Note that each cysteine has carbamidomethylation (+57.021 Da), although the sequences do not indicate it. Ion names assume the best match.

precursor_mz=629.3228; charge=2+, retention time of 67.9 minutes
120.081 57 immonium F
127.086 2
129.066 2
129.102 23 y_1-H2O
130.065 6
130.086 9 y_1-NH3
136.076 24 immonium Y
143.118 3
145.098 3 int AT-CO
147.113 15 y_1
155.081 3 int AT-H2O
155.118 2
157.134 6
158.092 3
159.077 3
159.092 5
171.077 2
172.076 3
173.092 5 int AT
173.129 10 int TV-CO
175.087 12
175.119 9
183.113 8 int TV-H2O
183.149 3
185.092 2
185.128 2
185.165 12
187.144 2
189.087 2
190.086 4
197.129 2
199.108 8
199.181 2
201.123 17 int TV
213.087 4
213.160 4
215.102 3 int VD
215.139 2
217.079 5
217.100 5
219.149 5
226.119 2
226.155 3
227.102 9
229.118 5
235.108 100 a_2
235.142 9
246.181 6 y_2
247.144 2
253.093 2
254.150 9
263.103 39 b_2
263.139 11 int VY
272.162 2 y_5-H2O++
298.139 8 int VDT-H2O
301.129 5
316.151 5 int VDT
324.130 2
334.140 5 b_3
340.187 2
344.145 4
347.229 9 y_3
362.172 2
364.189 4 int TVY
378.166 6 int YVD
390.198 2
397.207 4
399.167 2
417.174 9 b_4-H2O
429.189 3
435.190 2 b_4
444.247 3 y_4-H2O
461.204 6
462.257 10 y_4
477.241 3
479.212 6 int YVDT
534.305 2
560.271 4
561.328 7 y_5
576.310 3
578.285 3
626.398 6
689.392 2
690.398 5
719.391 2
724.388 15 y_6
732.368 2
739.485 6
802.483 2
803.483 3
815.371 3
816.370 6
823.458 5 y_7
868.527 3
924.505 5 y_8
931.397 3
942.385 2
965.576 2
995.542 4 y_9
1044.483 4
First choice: DFATVYVDTVK
Estimated confidence: firm
Mods: none
Molecular formula: C58H88N12O19
Monoisotopic mass: 1256.6289 Da
Mass error: +1.7 ppm
Bonds covered: 9 of 10
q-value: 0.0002
Observed mass: 1256.631 Da

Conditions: Digested with trypsin. Instrument = Q Exactive.